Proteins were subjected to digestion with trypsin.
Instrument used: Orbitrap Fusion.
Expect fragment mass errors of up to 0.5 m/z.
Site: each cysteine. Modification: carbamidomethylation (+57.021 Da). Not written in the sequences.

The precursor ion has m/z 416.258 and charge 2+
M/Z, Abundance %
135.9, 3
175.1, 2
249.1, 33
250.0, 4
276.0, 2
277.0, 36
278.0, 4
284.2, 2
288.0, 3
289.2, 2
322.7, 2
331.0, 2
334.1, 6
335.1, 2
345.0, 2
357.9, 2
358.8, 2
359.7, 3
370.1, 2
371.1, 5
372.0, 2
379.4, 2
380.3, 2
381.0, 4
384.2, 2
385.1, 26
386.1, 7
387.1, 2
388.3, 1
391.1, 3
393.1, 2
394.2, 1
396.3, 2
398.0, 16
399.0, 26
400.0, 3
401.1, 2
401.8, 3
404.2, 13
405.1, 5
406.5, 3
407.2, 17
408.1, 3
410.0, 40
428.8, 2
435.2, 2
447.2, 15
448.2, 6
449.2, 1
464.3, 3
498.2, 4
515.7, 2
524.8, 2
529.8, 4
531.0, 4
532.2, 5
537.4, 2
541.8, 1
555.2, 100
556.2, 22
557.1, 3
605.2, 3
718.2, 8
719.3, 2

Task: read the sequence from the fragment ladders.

From precursor m/z 416.258 and charge 2+, the neutral mass comes to 830.501 Da.

From a start of water plus a proton (19.018), the y ions read from the C-terminal end:
y1 175.1: +156.1 = R
y2 288.0: +112.9 = L/I
y3 385.1: +97.1 = P
y4 498.2: +113.1 = L/I
y5 555.2: +57.0 = G
y6 718.2: +163.0 = Y
The whole peptide (MH+) lies 113.3 above the last y ion, matching L/I

The b series goes from the N-terminus, and its starting value is a proton (1.007):
b2 277.0: +276.0 = possibly E + F, or E + M(+15.99), or L/I + Y (order not shown)
b3 334.1: +57.1 = G
b4 447.2: +113.1 = L/I
Spacing between the final b ion and MH+ minus water: 366.3 = an open gap

The matched sequence, LYGLPIR, has a theoretical mass of 830.501 Da. The masses do not tell L from I, so that choice is not read from the ladders.

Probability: 99%
Assigned peaks: 555.2 [y5]; 277.0 [b2]; 249.1 [a2]; 385.1 [y3]; 556.2 [y5 isotope]; 407.2 [p-H2O++]; 447.2 [b4]; 718.2 [y6]; 386.1 [y3 isotope]; 334.1 [b3]; 448.2 [b4 isotope]; 498.2 [y4]; 135.9 [Imm-Y]; 288.0 [y2]; 175.1 [y1]; 719.3 [y6 isotope]